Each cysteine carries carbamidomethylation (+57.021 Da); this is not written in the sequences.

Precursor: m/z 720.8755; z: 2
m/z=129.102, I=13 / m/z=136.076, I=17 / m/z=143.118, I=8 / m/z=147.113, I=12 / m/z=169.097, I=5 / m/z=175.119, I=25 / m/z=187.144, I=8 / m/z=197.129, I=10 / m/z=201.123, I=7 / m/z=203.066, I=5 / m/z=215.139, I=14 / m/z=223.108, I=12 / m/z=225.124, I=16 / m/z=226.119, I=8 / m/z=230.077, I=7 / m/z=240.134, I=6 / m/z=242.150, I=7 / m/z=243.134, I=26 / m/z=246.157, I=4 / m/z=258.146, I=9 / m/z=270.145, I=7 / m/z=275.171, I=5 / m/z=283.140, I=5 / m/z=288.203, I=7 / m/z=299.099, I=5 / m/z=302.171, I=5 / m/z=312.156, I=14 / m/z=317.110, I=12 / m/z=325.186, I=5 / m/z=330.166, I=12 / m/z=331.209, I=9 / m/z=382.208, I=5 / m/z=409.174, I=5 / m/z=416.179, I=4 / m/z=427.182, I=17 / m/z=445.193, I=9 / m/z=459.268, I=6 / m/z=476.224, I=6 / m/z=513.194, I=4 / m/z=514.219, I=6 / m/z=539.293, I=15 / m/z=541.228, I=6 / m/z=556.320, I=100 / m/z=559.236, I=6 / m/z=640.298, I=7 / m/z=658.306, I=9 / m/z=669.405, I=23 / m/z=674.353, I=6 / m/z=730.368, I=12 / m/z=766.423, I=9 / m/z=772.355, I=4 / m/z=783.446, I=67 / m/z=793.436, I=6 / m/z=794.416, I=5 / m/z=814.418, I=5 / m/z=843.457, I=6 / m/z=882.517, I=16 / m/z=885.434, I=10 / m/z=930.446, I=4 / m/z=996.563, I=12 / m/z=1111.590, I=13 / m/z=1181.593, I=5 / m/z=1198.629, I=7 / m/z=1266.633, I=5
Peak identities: y1 175.119; internal LS 201.123; internal SD 203.066; a2 215.139; b2-H2O 225.124; internal PQ 226.119; internal DN 230.077; b2 243.134; internal PQG 283.140; internal SDN-H2O 299.099; a3 302.171; b3-H2O 312.156; internal SDN 317.110; internal NLP 325.186; b3 330.166; y3 331.209; internal PQGV 382.208; internal SDNV 416.179; b4-H2O 427.182; b4 445.193; y4 459.268; y5-NH3 539.293; b5-H2O 541.228; y5 556.320; b5 559.236; b6-H2O 640.298; b6 658.306; y6 669.405; y7-NH3 766.423; b7 772.355; y7 783.446; y8 882.517; b8 885.434; y9 996.563; y10 1111.590; y11-NH3 1181.593; y11 1198.629; b12 1266.633
Shortlist: {"(+42.01)-SLSDNVNLPQGVR": "99%"}
Modified residues: acetylation on the N-terminus | Elemental formula: C60H101N19O22 | Theoretical neutral mass: 1439.7369 Da | Precursor mass error: -0.3 ppm | Bond coverage: 10 of 12 | Protein match: Serine/threonine-protein kinase DCLK2 (DCLK2, Q8N568) | Residues: 109-121 | Taxon: Homo sapiens | Measured neutral mass: 1439.736 Da

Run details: The biological source of the sample is Homo sapiens. Conditions of this sample: clinical group: histologically normal; time: fetal; material: brain; extract: basic reversed-phase peptide fractionation; method: basic reversed-phase fractionation, LTQ Orbitrap Elite; fraction: 02. Proteolysis: trypsin. Method used for fragmentation: HCD.